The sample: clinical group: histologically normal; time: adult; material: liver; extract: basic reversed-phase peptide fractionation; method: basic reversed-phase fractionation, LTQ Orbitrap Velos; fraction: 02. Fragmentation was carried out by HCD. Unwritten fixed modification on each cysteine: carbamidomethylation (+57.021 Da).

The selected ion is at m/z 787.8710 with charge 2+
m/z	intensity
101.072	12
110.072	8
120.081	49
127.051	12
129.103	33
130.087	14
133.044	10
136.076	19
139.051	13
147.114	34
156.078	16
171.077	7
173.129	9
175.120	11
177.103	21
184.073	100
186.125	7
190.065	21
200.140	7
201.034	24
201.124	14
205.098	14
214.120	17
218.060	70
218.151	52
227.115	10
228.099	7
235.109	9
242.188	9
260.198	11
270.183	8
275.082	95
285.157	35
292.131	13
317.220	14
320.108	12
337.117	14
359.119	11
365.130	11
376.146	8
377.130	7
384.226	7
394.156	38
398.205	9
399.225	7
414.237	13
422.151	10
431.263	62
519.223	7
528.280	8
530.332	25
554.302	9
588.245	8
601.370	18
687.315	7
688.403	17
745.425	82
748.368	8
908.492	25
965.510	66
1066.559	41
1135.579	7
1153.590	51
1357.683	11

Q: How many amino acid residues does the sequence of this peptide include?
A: 16 amino acid residues.

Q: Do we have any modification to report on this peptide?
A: None to report.

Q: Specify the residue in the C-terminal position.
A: It is lysine (K).

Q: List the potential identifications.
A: GCGFSTGYGSAVNVAK
Confidence in the match: 99%
Competing matches: none found

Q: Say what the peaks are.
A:
F immonium	120.081
y1-18	129.103
y1-17	130.087
C(cam) immonium	133.044
Y immonium	136.076
y1	147.114
GF-28 internal	177.103
VN-28 internal	186.125
a2	190.065
y2-18	200.140
y2-17	201.124
GF internal	205.098
VN internal	214.120
b2	218.060
y2	218.151
FS internal	235.109
b3	275.082
AVN internal	285.157
GFS internal	292.131
y3	317.220
CGF internal	365.130
AVNV internal	384.226
a4	394.156
y4-17	414.237
b4	422.151
y4	431.263
y5	530.332
y6	601.370
y7	688.403
y8	745.425
y9	908.492
y10	965.510
y11	1066.559
y12-18	1135.579
y12	1153.590
y14	1357.683